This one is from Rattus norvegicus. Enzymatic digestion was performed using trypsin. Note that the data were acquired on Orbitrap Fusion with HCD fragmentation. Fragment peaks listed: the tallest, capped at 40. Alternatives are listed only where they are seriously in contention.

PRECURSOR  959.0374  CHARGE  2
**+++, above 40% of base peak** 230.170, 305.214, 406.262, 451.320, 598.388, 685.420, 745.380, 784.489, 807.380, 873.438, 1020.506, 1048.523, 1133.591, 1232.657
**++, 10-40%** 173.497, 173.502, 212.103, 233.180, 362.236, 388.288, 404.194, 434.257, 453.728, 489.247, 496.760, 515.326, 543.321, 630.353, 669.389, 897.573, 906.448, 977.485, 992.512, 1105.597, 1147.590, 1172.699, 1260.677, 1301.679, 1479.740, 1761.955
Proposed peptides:
- (tmtpro)-THSDQFLVSFK(tmtpro) | 99%
Mods: a TMTpro tag on the N-terminus and a TMTpro tag on K11
Monoisotopic mass: 1916.0653 Da
Precursor error: -2.6 ppm
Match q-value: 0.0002
Assignments: 685.420 y3 | 745.380 b4 | 451.320 y1 | 1020.506 b6 | 406.262 b1 | 1133.591 b7 | 873.438 b5 | 305.214 intact tag | 598.388 y2 | 784.489 y4 | 1232.657 b8 | 543.321 b2 | 897.573 y5 | 992.512 a6 | 1105.597 a7 | 515.326 a2 | 630.353 b3 | 1172.699 y7 | 1301.679 b9-18